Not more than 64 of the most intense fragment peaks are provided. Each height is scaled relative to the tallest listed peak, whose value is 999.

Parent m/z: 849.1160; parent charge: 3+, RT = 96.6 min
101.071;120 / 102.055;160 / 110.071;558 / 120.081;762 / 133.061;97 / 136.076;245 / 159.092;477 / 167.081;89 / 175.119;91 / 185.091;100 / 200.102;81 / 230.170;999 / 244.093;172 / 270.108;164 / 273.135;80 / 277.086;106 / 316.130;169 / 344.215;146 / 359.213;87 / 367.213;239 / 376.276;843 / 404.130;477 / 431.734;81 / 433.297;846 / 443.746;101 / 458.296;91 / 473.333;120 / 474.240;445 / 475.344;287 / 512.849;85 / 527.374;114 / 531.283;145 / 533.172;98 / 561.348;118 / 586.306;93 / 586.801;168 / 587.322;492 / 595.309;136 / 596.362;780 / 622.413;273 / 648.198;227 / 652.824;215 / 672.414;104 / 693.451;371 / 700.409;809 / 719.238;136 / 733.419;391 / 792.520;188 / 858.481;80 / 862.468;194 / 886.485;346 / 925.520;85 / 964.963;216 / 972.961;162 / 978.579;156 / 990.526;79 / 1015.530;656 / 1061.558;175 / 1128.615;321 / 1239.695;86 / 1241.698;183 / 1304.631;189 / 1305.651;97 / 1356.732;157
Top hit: (tmt)-EDLIWELLN(deam)QAQEHYGK(tmt) (prob. 0.98)
Modified residues: a TMT 6/10/11-plex tag on the N-terminus, deamidation on N9 and a TMT 6/10/11-plex tag on K17; Calculated monoisotopic mass: 2544.3266 Da; Intensity explained: 68%; Bonds covered: 16 of 16; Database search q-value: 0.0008; Stretches of unproven order: none
Ions assigned: 101.071 [Imm-Q] | 102.055 [Imm-E] | 110.071 [Imm-H] | 136.076 [Imm-Y] | 159.092 [Imm-W] | 200.102 [int. QA] | 230.170 [cleaved tag] | 244.093 [int. N(deam)Q] | 316.130 [int. WE] | 359.213 [b1] | 367.213 [y4^2] | 376.276 [y1] | 431.734 [y5^2] | 433.297 [y2] | 474.240 [b2] | 531.283 [y7^2] | 586.306 [y8-H2O^2] | 586.801 [y8-NH3^2] | 587.322 [b3] | 595.309 [y8^2] | 596.362 [y3] | 652.824 [y9^2] | 672.414 [a4] | 700.409 [b4] | 733.419 [y4] | 862.468 [y5] | 886.485 [b5] | 990.526 [y6] | 1015.530 [b6] | 1061.558 [y7] | 1128.615 [b7] | 1241.698 [b8] | 1304.631 [y9] | 1356.732 [b9]

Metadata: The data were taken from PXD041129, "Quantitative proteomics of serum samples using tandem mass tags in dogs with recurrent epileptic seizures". The sample analysed here came from Canis lupus. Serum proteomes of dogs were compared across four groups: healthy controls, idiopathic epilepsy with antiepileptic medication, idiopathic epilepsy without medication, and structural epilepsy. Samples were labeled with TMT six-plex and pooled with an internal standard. Digestion protease: trypsin. The spectra were recorded on Q Exactive.